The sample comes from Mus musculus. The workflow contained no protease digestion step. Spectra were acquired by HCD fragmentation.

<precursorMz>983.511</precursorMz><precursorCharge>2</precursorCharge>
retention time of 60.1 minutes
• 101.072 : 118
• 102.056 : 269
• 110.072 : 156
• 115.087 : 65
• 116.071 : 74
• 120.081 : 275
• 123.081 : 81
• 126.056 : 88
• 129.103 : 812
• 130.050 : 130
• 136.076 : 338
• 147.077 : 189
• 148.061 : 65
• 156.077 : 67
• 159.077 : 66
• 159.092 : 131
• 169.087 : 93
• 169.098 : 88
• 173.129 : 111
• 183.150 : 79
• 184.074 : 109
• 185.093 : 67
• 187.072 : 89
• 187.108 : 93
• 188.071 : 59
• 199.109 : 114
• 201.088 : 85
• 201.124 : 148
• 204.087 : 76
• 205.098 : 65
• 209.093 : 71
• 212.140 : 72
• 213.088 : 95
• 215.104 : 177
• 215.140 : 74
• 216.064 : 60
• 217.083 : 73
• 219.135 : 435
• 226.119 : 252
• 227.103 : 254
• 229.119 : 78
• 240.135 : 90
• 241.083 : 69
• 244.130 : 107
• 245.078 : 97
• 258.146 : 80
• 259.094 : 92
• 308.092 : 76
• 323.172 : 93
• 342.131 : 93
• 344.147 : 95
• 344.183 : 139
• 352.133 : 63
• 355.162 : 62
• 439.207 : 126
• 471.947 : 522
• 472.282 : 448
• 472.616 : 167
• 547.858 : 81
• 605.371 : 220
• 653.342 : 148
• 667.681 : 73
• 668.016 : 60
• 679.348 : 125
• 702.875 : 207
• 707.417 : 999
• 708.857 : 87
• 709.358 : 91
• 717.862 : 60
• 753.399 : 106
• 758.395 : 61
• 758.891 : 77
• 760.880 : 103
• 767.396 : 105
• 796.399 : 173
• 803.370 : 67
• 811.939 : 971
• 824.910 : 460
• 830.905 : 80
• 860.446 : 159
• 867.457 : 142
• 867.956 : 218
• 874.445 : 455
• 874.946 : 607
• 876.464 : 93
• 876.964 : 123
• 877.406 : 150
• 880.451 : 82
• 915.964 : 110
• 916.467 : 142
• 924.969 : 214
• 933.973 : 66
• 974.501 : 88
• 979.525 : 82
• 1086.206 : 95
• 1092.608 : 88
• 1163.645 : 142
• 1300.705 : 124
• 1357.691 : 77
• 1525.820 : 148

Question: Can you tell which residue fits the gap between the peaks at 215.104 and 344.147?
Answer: Observed difference: 129.043. Matching residue: glutamate (E). Residue mass: 129.043.

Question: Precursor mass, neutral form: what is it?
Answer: Applying (m/z − 1.00728) × 2 yields 1965.007 Da.

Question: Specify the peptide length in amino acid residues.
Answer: 18 amino acid residues.

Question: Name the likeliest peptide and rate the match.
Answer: VDEPPQHALRVDYAGVTV
Match confidence: almost certain, 99%

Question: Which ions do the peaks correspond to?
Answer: y2 219.135, y9 979.525, y10 1092.608, y11 1163.645, y12 1300.705, y14 1525.820, y15(2+) 811.939, y16(2+) 876.464, y17(2+) 933.973, b2 215.104, b3 344.147, b7 803.370, b12 1357.691, b12(2+) 679.348, b13(2+) 760.880, b14(2+) 796.399, b15(2+) 824.910, b16(2+) 874.445, b17(2+) 924.969, y2-H2O 201.124, y16-H2O(2+) 867.457, b17-H2O(2+) 915.964, a2 187.108, prec-H2O(2+) 974.501, internal GVT-H2O 240.135, internal GVT 258.146, internal PPQ 323.172, internal DEP 342.131, imm(Q) 101.072, imm(E) 102.056, imm(H) 110.072, imm(Y) 136.076, y16-H2O(2+) iso1 867.956, b16(2+) iso1 874.946, y16(2+) iso1 876.964, b17-H2O(2+) iso1 916.467

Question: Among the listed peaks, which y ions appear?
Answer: y2, y9, y10, y11, y12, y14, y15, y16 and y17.

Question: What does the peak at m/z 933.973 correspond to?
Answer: m/z 933.973, ion y17(2+), the last 17 residues (DEPPQHALRVDYAGVTV), charge 2+.

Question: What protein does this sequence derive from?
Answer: Phosphatidylethanolamine-binding protein 1 (Pebp1, P70296), residues 17 to 34.